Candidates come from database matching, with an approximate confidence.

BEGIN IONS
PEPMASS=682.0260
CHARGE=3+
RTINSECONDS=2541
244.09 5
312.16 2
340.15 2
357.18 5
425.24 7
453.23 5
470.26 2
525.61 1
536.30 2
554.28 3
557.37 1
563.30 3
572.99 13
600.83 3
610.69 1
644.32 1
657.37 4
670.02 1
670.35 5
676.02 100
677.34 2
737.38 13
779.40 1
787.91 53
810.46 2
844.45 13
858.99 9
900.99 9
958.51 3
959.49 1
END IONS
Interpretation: QDLITC[Carbamidomethyl]LEQEKEPLTVK 99%
Mods: carbamidomethylation on C6; Formula: C88H150N22O31S; Calculated monoisotopic mass: 2043.0558 Da; Measured neutral mass: 2043.056 Da; Residues the ladder does not order: Q9-E12, P13-K17
Marked peaks: 557.37 y5+; 536.30 y9++; 600.83 y10++; 657.37 y11++; 737.38 y12++; 787.91 y13++; 844.45 y14++; 563.30 y14+++; 900.99 y15++; 958.51 y16++; 244.09 b2+; 357.18 b3+; 470.26 b4+; 779.40 y13-NH3++; 340.15 b3-NH3+; 453.23 b4-NH3+; 554.28 b5-NH3+; 676.02 parent-H2O+++

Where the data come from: Sample details: run type: standard. Fragmented by HCD. Sample: chemically synthesised peptides.